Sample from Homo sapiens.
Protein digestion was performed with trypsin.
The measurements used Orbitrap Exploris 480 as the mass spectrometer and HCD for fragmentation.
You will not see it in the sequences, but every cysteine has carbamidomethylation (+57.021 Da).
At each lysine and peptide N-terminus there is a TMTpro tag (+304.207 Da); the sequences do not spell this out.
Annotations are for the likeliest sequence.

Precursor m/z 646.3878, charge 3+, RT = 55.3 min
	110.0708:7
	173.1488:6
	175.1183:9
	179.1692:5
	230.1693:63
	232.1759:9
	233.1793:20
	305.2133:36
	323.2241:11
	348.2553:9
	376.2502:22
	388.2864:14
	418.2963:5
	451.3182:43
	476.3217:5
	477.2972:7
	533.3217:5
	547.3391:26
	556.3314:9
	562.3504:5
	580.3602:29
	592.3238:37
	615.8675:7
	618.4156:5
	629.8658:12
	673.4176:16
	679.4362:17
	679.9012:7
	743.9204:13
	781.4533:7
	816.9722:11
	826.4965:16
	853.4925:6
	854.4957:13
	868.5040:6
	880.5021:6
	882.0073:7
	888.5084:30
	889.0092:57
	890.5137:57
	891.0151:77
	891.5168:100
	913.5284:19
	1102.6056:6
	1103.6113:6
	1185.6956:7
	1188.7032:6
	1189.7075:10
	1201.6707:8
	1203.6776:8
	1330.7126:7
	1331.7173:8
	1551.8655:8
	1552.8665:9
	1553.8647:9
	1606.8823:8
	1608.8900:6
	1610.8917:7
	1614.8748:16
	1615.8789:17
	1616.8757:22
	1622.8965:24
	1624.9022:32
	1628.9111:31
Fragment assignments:
451.3182: y1 +K
580.3602: y2 +E
826.4965: y4 +FV
913.5284: y5 +S
673.4176: y6^2 +K
781.4533: y8^2 +TD
376.2502: b1 +A
477.2972: b2 +T
592.3238: b3 +D
556.3314: b5^2 +KS
629.8658: b6^2 +F
743.9204: b8^2 +VE
562.3504: y2-18
348.2553: a1
305.2133: tag ion
Assignment: ATDKSFVEK
Confidence in the match: confident
Modified residues: only the fixed ones; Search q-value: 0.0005; Precursor neutral mass: 1936.142 Da; Order not shown by the fragments: none